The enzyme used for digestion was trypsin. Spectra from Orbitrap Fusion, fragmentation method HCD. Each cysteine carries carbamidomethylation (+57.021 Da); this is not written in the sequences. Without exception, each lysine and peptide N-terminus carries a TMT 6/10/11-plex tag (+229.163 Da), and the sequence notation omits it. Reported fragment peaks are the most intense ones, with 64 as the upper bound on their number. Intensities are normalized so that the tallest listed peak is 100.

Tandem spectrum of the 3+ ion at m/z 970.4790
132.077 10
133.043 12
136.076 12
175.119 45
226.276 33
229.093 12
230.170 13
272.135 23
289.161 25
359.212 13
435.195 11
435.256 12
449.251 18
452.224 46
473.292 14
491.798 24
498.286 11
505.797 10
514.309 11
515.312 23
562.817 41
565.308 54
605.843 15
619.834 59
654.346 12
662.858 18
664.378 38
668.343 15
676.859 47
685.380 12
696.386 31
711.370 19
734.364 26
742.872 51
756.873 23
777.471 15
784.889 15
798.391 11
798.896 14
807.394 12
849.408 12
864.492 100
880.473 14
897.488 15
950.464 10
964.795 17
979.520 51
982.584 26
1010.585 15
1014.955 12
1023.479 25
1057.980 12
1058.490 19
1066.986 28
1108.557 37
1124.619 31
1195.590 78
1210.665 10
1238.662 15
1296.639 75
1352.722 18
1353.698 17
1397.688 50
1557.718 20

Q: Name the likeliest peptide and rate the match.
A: ERPTPSLNNNCTTSEDSLVLYNR
Probability correct: 99%

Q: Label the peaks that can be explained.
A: imm. C(cam) 133.043 | imm. Y 136.076 | y1 175.119 | internal-NN 229.093 | whole tag 230.170 | y2-NH3 272.135 | y2 289.161 | b1 359.212 | y3-NH3 435.195 | b6^2 449.251 | y3 452.224 | b2-NH3 498.286 | b7^2 505.797 | b2 515.312 | b8^2 562.817 | y4 565.308 | b9^2 619.834 | y5 664.378 | b10-NH3^2 668.343 | b10^2 676.859 | b4-NH3 696.386 | b11^2 756.873 | b12-H2O^2 798.391 | b12-H2O^2 iso1 798.896 | b12^2 807.394 | b13-NH3^2 849.408 | y7 864.492 | b6-NH3 880.473 | b6 897.488 | parent-NH3^3 964.795 | y8 979.520 | a7 982.584 | b7 1010.585 | b16-NH3^2 1014.955 | b16^2 1023.479 | b17-H2O^2 1057.980 | b17-H2O^2 iso1 1058.490 | b17^2 1066.986 | y9 1108.557 | b8 1124.619 | y10 1195.590 | a9 1210.665 | b9 1238.662 | y11 1296.639 | b10 1352.722 | y12 1397.688 | y13 1557.718

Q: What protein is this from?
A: Bifunctional glutamate/proline--tRNA ligase (EPRS1, P07814), residues 734 to 756.

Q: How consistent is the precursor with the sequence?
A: m/z (calc) = 970.4802; error = -1.2 ppm.

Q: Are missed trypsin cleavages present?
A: Missed sites: 0.

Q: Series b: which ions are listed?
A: b1, b2, b6, b7, b8, b9, b10, b11, b12, b16 and b17.